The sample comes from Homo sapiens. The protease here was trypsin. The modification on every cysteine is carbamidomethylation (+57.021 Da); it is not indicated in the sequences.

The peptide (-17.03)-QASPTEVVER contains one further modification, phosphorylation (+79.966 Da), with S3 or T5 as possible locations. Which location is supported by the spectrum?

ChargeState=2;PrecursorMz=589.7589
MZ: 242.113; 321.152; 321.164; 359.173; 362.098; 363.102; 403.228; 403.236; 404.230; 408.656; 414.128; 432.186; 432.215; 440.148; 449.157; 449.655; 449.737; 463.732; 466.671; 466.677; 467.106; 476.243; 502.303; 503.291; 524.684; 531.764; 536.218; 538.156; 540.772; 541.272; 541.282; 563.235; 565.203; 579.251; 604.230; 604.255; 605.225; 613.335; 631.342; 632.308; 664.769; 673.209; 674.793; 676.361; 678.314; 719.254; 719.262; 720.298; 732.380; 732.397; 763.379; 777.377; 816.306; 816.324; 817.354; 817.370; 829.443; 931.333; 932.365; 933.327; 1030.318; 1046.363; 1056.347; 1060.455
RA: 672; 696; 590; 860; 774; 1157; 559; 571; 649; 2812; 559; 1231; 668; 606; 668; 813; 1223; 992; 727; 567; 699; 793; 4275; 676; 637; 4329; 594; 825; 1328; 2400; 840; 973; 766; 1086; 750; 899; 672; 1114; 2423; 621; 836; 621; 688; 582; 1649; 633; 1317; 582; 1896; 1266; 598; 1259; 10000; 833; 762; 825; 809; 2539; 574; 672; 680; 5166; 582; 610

Ion evidence (y_6 at 732.397 and y_7 at 829.443) fits S3, not T5. Site assignment: S3 ((-17.03)-QAS(+79.97)PTEVVER).

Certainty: almost certain, 99%
Peak identities: 502.303 [y_4], 631.342 [y_5], 678.314 [b_7-H3PO4], 540.772 [prec-H3PO4++], 732.397 [y_6], 777.377 [b_8-H3PO4], 449.737 [y_8-H3PO4++], 613.335 [y_5-H2O], 579.251 [b_6-H3PO4], 829.443 [y_7], 403.228 [y_3]